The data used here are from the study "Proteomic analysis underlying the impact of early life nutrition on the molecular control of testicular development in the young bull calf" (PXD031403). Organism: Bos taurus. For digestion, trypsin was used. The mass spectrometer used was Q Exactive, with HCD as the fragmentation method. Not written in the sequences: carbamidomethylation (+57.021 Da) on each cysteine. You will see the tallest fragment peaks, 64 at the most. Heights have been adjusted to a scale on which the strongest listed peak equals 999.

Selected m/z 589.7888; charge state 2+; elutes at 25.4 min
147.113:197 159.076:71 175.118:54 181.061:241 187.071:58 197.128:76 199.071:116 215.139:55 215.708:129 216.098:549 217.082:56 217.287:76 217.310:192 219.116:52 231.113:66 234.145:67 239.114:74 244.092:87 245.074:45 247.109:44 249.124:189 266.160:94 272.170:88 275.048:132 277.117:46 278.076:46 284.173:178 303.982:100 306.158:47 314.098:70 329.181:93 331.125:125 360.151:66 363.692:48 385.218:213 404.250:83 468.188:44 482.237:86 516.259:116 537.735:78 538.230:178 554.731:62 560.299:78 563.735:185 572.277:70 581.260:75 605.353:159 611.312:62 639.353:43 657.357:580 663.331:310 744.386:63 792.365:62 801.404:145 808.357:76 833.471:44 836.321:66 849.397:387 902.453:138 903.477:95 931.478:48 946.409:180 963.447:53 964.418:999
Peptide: EFTGSPPSSAAK
Estimated confidence: 0.99
Next best: nothing close
Modifications: none | Precursor error: +1.3 ppm | Intensity explained: 21% | Backbone bonds with an ion: 6 of 11 | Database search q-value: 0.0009 | Source protein: TBC1 domain family member 5 (TBC1D5, F1N3C5) | Taxon: Bos taurus | Observed mass: 1177.563 Da | Order not shown by the fragments: E1-F2, P7-A11
Fragment annotation:
- y1+, 147.113
- y6+, 560.299
- y7+, 657.357
- y7++, 329.181
- y8+, 744.386
- y9+, 801.404
- y10+, 902.453
- b2+, 277.117
- y7-H2O+, 639.353
- y8-H2O++, 363.692
- y11-H2O++, 516.259
- b3-H2O+, 360.151
- a2+, 249.124